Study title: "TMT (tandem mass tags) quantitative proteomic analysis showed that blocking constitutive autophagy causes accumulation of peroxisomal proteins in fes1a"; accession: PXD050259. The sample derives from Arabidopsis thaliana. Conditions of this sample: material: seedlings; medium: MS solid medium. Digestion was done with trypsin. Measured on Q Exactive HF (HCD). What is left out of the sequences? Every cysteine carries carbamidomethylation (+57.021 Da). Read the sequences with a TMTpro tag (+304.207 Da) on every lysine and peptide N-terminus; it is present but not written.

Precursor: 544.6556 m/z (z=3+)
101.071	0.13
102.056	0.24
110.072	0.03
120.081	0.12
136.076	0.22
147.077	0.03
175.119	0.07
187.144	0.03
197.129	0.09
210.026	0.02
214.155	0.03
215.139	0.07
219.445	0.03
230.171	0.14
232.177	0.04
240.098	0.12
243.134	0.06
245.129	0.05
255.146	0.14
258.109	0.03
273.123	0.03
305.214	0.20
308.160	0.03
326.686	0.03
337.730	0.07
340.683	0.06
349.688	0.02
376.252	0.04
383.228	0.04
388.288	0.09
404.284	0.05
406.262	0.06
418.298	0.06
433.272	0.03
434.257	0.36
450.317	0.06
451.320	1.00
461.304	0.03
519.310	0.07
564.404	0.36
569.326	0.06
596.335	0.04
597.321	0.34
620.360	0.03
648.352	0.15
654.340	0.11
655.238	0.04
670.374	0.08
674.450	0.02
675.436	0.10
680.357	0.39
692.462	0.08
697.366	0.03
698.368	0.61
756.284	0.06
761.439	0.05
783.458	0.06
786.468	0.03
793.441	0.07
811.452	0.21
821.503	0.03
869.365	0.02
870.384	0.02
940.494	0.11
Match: EYTLEQLK
Reliability: 99%
Alternatives: nothing close
Monoisotopic mass: 1630.9427 Da
Precursor mass error: +1.4 ppm
Share of listed intensity explained: 72%
Cleavages seen: 7 of 7
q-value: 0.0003
Residues the ladder does not order: none
Identified fragments:
101.071	0.13 immonium Q
102.056	0.24 immonium E
110.072	0.03 ?
120.081	0.12 ?
136.076	0.22 immonium Y
147.077	0.03 ?
175.119	0.07 ?
187.144	0.03 internal-TL-CO
197.129	0.09 internal-TL-H2O
210.026	0.02 ?
214.155	0.03 ?
215.139	0.07 internal-TL
219.445	0.03 ?
230.171	0.14 ?
232.177	0.04 ?
240.098	0.12 internal-EQ-H2O
243.134	0.06 internal-LE
245.129	0.05 ?
255.146	0.14 ?
258.109	0.03 internal-EQ
273.123	0.03 ?
305.214	0.20 cleaved tag
308.160	0.03 ?
326.686	0.03 ?
337.730	0.07 ?
340.683	0.06 ?
349.688	0.02 ?
376.252	0.04 ?
383.228	0.04 ?
388.288	0.09 ?
404.284	0.05 ?
406.262	0.06 a1
418.298	0.06 ?
433.272	0.03 ?
434.257	0.36 b1
450.317	0.06 ?
451.320	1.00 y1
461.304	0.03 ?
519.310	0.07 ?
564.404	0.36 y2
569.326	0.06 a2
596.335	0.04 ?
597.321	0.34 b2
620.360	0.03 ?
648.352	0.15 ?
654.340	0.11 ?
655.238	0.04 ?
670.374	0.08 a3
674.450	0.02 y3-H2O
675.436	0.10 y3-NH3
680.357	0.39 b3-H2O
692.462	0.08 y3
697.366	0.03 ?
698.368	0.61 b3
756.284	0.06 ?
761.439	0.05 ?
783.458	0.06 a4
786.468	0.03 ?
793.441	0.07 b4-H2O
811.452	0.21 b4
821.503	0.03 y4
869.365	0.02 ?
870.384	0.02 ?
940.494	0.11 b5